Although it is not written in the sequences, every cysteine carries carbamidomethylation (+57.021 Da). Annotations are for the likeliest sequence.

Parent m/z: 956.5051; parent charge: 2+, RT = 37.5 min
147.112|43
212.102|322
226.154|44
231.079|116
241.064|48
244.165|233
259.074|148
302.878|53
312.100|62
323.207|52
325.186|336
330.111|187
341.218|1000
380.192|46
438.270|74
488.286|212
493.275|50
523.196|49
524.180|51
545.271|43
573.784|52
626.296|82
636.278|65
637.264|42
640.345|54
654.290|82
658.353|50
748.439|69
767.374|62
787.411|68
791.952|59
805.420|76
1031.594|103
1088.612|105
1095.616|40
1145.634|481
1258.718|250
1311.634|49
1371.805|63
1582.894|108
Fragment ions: nothing assigned
Likeliest peptide: no reliable match

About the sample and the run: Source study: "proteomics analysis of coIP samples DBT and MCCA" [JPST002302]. Organism of origin: Mus musculus. Digestion of the proteins employed trypsin. Recorded with HCD fragmentation (instrument: Q Exactive).